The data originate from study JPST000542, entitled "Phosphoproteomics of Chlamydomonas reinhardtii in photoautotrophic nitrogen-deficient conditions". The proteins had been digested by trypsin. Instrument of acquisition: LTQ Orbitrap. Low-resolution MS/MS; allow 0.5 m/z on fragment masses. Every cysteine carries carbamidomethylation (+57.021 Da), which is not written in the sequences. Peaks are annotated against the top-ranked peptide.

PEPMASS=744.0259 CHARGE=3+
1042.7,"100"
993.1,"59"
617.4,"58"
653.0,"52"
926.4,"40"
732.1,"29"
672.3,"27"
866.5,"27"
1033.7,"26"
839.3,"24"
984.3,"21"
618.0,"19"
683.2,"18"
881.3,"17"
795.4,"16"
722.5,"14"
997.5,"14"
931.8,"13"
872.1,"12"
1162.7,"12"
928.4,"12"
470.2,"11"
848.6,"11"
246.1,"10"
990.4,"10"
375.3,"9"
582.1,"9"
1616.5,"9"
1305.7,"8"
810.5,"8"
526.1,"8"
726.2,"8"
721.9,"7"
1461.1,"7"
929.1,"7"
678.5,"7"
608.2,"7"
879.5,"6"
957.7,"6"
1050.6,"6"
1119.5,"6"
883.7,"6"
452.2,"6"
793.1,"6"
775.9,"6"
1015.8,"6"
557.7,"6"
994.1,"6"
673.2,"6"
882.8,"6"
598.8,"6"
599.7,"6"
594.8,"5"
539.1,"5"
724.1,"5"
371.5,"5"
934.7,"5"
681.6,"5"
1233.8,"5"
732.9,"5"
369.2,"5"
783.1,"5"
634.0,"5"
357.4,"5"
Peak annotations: b21(2+) (1042.7); b20(2+) (993.1); b13(2+) (617.4); b14(2+) (653.0); y8 (926.4); y6 (672.3); b9 (866.5); b21-H2O(2+) (1033.7); y7 (839.3); y13(2+) (683.2); y17(2+) (881.3); b8 (795.4); y9 (997.5); y18(2+) (931.8); y17-H2O(2+) (872.1); b12 (1162.7); b19(2+) (928.4); b5 (470.2); y2 (246.1); y3 (375.3); b12(2+) (582.1); b19-H3PO4(2+) (879.5); b5-H2O (452.2); y6+i (673.2); y11(2+) (598.8); b13 (1233.8); b4 (369.2); y15(2+) (783.1)
Best match: SPLATPVEAPAQAASS(+79.97)PEAEVK (prob. 98%)
PTMs: phosphorylation on S16; Molecular formula: C93H153N24O37P; Precursor mass error: -0.3 ppm; Explained intensity: 67%; Bonds covered: 14 of 21; Neutral mass: 2229.056 Da; Order not fixed by the main ion series: S1-A4, P6-V7, P10-A11, P17-A19